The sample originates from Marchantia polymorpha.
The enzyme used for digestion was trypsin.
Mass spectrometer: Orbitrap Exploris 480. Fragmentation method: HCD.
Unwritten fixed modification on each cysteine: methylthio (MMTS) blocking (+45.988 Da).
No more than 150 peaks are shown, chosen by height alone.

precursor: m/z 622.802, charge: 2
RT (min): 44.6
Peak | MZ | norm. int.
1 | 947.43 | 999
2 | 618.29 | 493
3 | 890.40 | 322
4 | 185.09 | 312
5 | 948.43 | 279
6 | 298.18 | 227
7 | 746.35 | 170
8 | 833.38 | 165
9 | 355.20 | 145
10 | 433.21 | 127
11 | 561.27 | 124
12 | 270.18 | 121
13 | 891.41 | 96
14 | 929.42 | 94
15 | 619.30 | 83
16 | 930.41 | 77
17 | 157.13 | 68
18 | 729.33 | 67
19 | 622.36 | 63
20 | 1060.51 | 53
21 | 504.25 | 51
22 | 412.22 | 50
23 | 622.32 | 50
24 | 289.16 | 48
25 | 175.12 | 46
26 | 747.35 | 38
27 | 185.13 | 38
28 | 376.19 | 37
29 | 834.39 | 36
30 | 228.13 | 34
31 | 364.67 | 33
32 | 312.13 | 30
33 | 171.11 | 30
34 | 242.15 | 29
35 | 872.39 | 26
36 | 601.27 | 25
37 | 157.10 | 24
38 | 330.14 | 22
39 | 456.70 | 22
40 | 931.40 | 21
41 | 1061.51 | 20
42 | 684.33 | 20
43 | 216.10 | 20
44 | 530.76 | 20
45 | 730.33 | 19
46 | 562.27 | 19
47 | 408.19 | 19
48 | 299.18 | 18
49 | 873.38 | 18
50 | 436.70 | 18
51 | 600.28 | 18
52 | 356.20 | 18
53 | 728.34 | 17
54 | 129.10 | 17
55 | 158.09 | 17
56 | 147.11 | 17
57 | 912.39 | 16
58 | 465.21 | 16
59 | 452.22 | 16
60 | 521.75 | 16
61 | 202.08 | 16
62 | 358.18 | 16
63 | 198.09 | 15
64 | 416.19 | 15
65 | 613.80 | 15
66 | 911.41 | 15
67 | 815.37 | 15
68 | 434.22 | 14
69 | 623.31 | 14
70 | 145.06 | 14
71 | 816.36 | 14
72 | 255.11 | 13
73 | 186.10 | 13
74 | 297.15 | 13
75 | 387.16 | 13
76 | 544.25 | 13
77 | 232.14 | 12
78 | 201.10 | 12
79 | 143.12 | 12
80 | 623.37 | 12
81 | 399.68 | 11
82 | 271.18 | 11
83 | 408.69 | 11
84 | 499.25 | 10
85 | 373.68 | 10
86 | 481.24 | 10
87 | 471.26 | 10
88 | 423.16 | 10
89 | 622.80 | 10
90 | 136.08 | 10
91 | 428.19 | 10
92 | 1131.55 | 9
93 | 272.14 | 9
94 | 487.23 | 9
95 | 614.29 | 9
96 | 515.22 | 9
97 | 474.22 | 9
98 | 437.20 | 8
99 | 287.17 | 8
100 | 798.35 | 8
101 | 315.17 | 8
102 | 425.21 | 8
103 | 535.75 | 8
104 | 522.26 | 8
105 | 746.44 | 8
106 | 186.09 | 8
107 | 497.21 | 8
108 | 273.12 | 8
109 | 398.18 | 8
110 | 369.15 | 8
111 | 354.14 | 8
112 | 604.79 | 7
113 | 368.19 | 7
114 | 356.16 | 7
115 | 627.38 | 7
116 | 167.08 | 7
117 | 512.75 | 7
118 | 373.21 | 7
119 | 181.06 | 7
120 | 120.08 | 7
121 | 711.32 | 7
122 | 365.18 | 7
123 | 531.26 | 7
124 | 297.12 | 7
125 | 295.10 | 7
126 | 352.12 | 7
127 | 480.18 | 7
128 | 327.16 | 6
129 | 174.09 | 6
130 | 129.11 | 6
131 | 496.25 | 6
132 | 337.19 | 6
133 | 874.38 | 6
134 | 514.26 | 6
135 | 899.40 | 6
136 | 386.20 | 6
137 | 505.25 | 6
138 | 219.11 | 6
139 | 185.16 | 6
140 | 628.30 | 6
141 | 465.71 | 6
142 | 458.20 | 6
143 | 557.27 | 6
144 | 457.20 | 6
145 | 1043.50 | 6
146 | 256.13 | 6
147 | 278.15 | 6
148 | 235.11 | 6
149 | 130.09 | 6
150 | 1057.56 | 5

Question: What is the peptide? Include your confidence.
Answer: [+42.0106]-AALGGSQGGAGSGGR
Probability: 99%

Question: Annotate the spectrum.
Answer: imm. R (129.11) | int LG-28 (143.12) | int GS (145.06) | a2 (157.10) | int AL-28 (157.13) | y1-17 (158.09) | b2-18 (167.08) | int LG (171.11) | y1 (175.12) | b2 (185.09) | int AL (185.13) | int QG (186.09) | int SQ-18 (198.09) | int GGS (202.08) | int SQ (216.10) | int LGG (228.13) | y2 (232.14) | int ALG (242.15) | int GSQ-18 (255.11) | a3 (270.18) | a3 13C (271.18) | y3-17 (272.14) | int GSQ (273.12) | y3 (289.16) | b3 (298.18) | b3 13C (299.18) | int LGGS (315.17) | int GGSQ (330.14) | b4-18 (337.19) | b4 (355.20) | b4 13C (356.20) | y4-18 (358.18) | y9-18^2+ (364.67) | y9^2+ (373.68) | y4 (376.19) | y10-18^2+ (408.19) | b5 (412.22) | y5-17 (416.19) | y5 (433.21) | y5 13C (434.22) | y11-18^2+ (436.70) | y12-18^2+ (465.21) | y12-18^2+ 13C (465.71) | a6 (471.26) | y12^2+ (474.22) | b6-18 (481.24) | y6-17 (487.23) | b6 (499.25) | y6 (504.25) | y6 13C (505.25) | y13-18^2+ (521.75) | y13-18^2+ 13C (522.26) | y13^2+ (530.76) | y13^2+ 13C (531.26) | y7-17 (544.25) | y14-18^2+ (557.27) | y7 (561.27) | y7 13C (562.27) | y8-18 (600.28) | y8-17 (601.27) | prec-18^2+ (613.80) | prec-18^2+ 13C (614.29) | y8 (618.29) | y8 13C (619.30) | b8 (684.33) | y9-18 (728.34) | y9-17 (729.33) | y9-17 13C (730.33) | y9 (746.35) | y9 13C (747.35) | y10-18 (815.37) | y10-17 (816.36) | y10 (833.38) | y10 13C (834.39) | y11-18 (872.39) | y11-17 (873.38) | y11-17 13C (874.38) | y11 (890.40) | y11 13C (891.41) | y12-18 (929.42) | y12-17 (930.41) | y12 (947.43) | y12 13C (948.43) | y13 (1060.51) | y13 13C (1061.51) | y14 (1131.55)

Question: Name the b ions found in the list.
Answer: b2, b3, b4, b5, b6 and b8.

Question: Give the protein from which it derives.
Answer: SH3 domain-containing protein (AXG93_909s1190, A0A176VEG8), residues 2 to 16.